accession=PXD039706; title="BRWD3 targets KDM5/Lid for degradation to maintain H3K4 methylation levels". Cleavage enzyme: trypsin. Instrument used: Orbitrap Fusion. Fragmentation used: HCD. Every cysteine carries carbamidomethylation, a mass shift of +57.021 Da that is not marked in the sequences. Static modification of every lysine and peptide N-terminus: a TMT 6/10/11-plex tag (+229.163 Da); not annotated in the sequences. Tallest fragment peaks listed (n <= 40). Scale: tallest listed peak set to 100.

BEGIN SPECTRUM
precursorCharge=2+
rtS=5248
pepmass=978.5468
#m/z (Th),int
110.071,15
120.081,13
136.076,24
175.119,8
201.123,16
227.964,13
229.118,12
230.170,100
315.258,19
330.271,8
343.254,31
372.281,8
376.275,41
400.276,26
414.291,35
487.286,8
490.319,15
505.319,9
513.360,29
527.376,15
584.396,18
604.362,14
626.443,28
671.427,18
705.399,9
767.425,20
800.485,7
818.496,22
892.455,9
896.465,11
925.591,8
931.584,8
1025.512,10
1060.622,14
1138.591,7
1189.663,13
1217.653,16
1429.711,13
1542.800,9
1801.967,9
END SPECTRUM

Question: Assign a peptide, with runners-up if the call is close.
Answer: LALGSFIEEYNNK (prob. 99%)

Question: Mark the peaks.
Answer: F immonium at 120.081, Y immonium at 136.076, tag ion at 230.170, a_1 at 315.258, b_1 at 343.254, y_1 at 376.275, b_2 at 414.291, y_2 at 490.319, b_3 at 527.376, b_4 at 584.396, y_3 at 604.362, b_5 at 671.427, y_4 at 767.425, b_6-H2O at 800.485, b_6 at 818.496, y_5 at 896.465, b_7 at 931.584, y_6 at 1025.512, b_8 at 1060.622, y_7 at 1138.591, b_9 at 1189.663, y_10 at 1429.711, y_11 at 1542.800

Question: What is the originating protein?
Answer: DDB1- and CUL4-associated factor 7 (wap, Q9VR53), residues 35 to 47.

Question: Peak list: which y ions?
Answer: y1, y2, y3, y4, y5, y6, y7, y10 and y11.